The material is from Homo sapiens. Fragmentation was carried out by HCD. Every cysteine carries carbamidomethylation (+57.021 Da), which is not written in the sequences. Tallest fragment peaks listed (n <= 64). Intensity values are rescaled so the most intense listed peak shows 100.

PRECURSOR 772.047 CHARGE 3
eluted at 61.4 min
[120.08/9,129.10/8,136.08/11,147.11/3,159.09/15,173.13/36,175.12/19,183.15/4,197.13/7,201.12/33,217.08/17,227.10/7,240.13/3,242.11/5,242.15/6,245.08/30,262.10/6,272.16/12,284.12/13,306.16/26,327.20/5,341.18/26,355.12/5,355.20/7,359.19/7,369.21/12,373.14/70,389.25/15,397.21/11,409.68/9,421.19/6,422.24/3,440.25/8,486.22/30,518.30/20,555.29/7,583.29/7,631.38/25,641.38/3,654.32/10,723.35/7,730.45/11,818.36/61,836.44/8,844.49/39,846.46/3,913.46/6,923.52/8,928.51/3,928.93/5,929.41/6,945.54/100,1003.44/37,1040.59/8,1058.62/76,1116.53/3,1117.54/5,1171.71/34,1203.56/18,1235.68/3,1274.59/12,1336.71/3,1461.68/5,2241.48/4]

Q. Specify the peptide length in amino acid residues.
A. 21 amino acid residues.

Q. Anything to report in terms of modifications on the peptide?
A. No reportable modification.

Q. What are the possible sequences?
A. {"SLASVPEGLWASLGQPNWDMR": 0.99}

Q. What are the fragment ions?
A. 159.09 [W immonium]; 173.13 [a2]; 175.12 [y1]; 201.12 [b2]; 272.16 [b3]; 284.12 [internal PEG]; 306.16 [y2]; 341.18 [b4-H2O]; 355.20 [internal ASVP]; 359.19 [b4]; 397.21 [internal PEGL]; 409.68 [y6^2]; 421.19 [y3]; 440.25 [b5-H2O]; 583.29 [internal PEGLW]; 654.32 [internal PEGLWA]; 818.36 [y6]; 928.93 [y16^2]; 1003.44 [y8]; 1116.53 [y9]; 1203.56 [y10]; 1274.59 [y11]